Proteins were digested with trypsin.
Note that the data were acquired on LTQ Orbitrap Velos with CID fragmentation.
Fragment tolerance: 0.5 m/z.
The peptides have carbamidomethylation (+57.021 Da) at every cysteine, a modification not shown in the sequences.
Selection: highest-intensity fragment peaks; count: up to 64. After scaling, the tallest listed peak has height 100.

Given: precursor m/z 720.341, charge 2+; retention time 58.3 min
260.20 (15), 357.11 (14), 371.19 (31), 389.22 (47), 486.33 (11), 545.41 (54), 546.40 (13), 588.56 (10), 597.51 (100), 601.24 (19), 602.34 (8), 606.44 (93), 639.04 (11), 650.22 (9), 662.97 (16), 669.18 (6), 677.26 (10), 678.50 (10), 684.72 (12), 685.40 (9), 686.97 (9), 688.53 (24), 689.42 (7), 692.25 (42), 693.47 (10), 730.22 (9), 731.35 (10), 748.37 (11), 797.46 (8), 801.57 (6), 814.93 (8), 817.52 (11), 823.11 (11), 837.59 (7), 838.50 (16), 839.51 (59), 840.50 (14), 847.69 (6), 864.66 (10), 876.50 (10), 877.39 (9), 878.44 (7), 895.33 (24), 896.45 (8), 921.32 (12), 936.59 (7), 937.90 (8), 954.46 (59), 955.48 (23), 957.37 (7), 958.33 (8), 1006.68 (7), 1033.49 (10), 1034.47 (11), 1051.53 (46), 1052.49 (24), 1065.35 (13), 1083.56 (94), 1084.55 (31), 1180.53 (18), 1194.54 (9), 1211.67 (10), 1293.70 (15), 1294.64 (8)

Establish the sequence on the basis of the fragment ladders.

The precursor ion (m/z 720.341, charge 2+) has a neutral mass of 1438.667 Da.

We read the y series from the C-terminus, starting from water plus a proton (19.018):
y2 260.20: +241.18 = a gap consistent with K/Q + L/I
y3 389.22: +129.02 = E
y 545.41: +156.19 = a gap consistent with R, or G + V
y 692.25: +146.84 = possibly F, or M(+15.99)
y 839.51: +147.26 = F
y 954.46: +114.95 = D
y 1083.56: +129.10 = E
y 1211.67: +128.11 = K/Q
Remaining mass between the last y ion and MH+: 228.00 = a gap consistent with D + L/I, or E + V, or M + P, or N + N

b ions in order from the N-terminus, measured from a proton (1.007):
b 357.11: +356.10 = an unresolved gap
b 486.33: +129.22 = E
b 601.24: +114.91 = D
b 748.37: +147.13 = F
b 895.33: +146.96 = possibly F, or M(+15.99)
b 1051.53: +156.20 = a gap consistent with R, or G + V
b 1180.53: +129.00 = E
b 1293.70: +113.17 = L/I
From the final b ion to the whole peptide (MH+ minus water): 127.96 = K/Q

Together the steps give <228.00>(K/Q)EDF<146.96><156.20>EL(K/Q), with each open stretch written as its mass. Any L could be I.

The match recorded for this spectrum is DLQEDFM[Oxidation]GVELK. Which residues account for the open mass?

228.00 = DL (calculated 228.111)
146.96 = M[Oxidation] (calculated 147.035)
156.20 = GV (calculated 156.090)
The peptide's calculated mass is 1438.665 Da.

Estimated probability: 0.99
Fragment annotation: {"y2+": 260.20, "y3+": 389.22, "y5+": 545.41, "y6+": 692.25, "y7+": 839.51, "y8+": 954.46, "y9+": 1083.56, "y10+": 1211.67, "y10++": 606.44, "y11++": 662.97, "b3+": 357.11, "b4+": 486.33, "b5+": 601.24, "b6+": 748.37, "b7+": 895.33, "b9+": 1051.53, "b10+": 1180.53, "b11+": 1293.70, "y3-H2O+": 371.19, "y8-H2O+": 936.59, "y10-NH3+": 1194.54, "y10-H2O++": 597.51, "b6-H2O+": 730.22, "b6-NH3+": 731.35, "b9-H2O+": 1033.49, "b9-NH3+": 1034.47, "y5+ 13C": 546.40, "b5+ 13C": 602.34, "y7+ 13C": 840.50, "b7+ 13C": 896.45, "y8+ 13C": 955.48, "b9+ 13C": 1052.49, "y9+ 13C": 1084.55, "b11+ 13C": 1294.64}